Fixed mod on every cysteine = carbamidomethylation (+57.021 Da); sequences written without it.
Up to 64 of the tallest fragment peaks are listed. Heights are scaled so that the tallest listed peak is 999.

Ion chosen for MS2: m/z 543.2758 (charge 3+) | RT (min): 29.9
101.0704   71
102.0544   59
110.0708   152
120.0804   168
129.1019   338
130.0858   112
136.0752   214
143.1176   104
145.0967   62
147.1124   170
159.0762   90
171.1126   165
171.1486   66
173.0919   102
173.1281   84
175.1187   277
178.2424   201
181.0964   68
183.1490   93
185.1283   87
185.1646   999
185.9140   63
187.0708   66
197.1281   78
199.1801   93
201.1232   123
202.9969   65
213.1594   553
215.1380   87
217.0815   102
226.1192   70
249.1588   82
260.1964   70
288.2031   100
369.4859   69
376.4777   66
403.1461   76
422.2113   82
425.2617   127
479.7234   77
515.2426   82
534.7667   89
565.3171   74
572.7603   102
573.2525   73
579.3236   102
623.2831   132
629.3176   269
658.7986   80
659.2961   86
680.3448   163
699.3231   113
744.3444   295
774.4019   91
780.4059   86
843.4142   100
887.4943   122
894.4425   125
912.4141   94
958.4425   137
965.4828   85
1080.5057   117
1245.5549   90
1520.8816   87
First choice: VIVATDADVDGM(+15.99)HIR (very high, 99%)
Elemental formula: C68H114N20O24S
Theoretical neutral mass: 1626.8036 Da
Precursor error: +1.2 ppm
Intensity explained: 61%
Precursor neutral mass: 1626.806 Da
Peaks accounted for: [(185.1646, "a2"), (213.1594, "b2"), (744.3444, "y6"), (175.1187, "y1"), (629.3176, "y5"), (171.1126, "internal VA"), (680.3448, "y6-CH4SO"), (110.0708, "imm. H"), (958.4425, "y8"), (623.2831, "y11++"), (425.2617, "y3"), (894.4425, "y8-CH4SO"), (1080.5057, "y10-CH4SO"), (699.3231, "y13-H2O++"), (143.1176, "internal VA-CO"), (173.0919, "internal AT"), (572.7603, "y10++"), (217.0815, "internal TD"), (288.2031, "y2"), (843.4142, "y7"), (1245.5549, "y11"), (159.0762, "internal DA-CO"), (659.2961, "y12++ M+1"), (965.4828, "y9-CH4SO"), (422.2113, "y7++"), (515.2426, "y9++"), (658.7986, "y12++"), (479.7234, "y8++"), (403.1461, "internal TDAD"), (565.3171, "y5-CH4SO"), (187.0708, "internal DA"), (145.0967, "internal AT-CO")]

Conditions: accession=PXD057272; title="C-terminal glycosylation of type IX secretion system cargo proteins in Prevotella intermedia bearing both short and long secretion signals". Species sampled: Prevotella intermedia ATCC 25611 = DSM 20706. Sample details: strain: ATCC 25611; medium: brain-heart infusion and tryptic soy broth with hemin, vitamin K and cysteine; time: 24 h growth. The peptides come from proteins digested with trypsin. Measurements were performed with Orbitrap Fusion Lumos as the instrument.